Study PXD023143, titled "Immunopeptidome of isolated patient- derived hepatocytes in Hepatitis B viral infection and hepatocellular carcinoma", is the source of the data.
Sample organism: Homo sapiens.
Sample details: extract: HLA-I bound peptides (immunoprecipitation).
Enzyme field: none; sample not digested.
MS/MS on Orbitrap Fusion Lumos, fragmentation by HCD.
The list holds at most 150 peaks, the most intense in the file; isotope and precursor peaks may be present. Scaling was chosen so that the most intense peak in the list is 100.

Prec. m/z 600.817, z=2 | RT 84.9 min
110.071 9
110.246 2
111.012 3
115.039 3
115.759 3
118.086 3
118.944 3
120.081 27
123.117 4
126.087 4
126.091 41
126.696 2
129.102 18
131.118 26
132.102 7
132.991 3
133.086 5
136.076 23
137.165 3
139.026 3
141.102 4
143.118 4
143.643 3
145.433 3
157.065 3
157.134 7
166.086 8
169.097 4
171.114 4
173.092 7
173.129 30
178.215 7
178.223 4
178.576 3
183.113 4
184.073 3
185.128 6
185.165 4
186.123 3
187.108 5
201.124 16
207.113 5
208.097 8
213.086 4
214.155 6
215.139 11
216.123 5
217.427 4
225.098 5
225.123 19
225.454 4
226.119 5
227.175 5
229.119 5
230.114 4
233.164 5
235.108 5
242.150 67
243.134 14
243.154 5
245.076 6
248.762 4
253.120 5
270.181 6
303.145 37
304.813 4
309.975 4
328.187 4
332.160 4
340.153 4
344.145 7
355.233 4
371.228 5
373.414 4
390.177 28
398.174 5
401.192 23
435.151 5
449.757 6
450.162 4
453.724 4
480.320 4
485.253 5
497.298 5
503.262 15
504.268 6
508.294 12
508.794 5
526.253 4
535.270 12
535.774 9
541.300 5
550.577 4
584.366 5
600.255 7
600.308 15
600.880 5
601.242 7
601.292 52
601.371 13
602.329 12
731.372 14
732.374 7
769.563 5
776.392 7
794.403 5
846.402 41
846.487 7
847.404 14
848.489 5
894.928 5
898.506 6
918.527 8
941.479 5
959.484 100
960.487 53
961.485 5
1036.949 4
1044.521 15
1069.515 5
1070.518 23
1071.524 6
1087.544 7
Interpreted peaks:
- 166.09: y1 +F
- 303.15: y2 +H
- 390.18: y3 +S
- 503.26: y4 +L
- 731.37: y6 +EV
- 846.40: y7 +D
- 959.48: y8 +I
- 1087.54: y9 +Q
- 242.15: b2 +IQ
- 355.23: b3 +I
- 485.25: y4-H2O
- 941.48: y8-H2O
- 1070.52: y9-NH3
- 535.27: y9-H2O^2+
- 225.12: b2-NH3
- 214.16: a2
- 173.13: internal-LS-CO
- 183.11: internal-LS-H2O
- 201.12: internal-LS
- 225.10: internal-SH
- 229.12: internal-ID
- 245.08: internal-DE
- 344.15: internal-DEV
- 110.07: Imm-H
- 120.08: Imm-F
- 243.15: b2 M+1
- 504.27: y4 M+1
- 535.77: y9-H2O^2+ M+1
- 732.37: y6 M+1
- 847.40: y7 M+1
- 960.49: y8 M+1
- 961.49: y8 M+2
- 1071.52: y9-NH3 M+1
Peptide candidates:
1. IQIDEVLSHF | confident
Modified residues: none
Theoretical neutral mass: 1199.6186 Da
Bond coverage: 8 of 9
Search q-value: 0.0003
Source protein: ATP-dependent RNA helicase DDX55 (DDX55, Q8NHQ9)
Protein's organism: Homo sapiens
Precursor neutral mass: 1199.619 Da